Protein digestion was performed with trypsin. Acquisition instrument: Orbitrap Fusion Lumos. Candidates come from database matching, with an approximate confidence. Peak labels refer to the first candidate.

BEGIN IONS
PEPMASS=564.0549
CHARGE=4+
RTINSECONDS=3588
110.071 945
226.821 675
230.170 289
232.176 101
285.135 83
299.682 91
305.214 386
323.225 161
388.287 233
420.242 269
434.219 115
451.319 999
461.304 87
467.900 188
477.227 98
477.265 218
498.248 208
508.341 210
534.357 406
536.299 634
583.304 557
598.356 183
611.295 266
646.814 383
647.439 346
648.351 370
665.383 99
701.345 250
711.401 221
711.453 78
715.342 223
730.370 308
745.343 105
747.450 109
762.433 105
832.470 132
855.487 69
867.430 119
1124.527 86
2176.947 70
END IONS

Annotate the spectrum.
451.319: y(1); 598.356: y(2); 299.682: y(2)++; 420.242: y(8)+++; 583.304: b(2); 730.370: b(3); 867.430: b(4); 434.219: b(4)++; 498.248: b(5)++; 1124.527: b(6); 611.295: b(7)++; 646.814: b(8)++; 715.342: b(9)++; 477.227: b(9)+++; 534.357: y(2)-CH4SO; 647.439: y(3)-CH4SO; 285.135: internal FH; 110.071: H immonium; 305.214: whole tag

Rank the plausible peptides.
{"(+304.21)-YDFHQEPAHILM(+15.99)K(+304.21)": "firm, 98%"}

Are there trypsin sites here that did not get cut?
It has none.

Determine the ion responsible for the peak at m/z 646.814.
The m/z 646.814 peak is b(8)++, meaning the first 8 residues (YDFHQEPA), charge 2+.

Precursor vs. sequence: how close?
The deviation from the calculated m/z of 564.0550 is -0.2 ppm.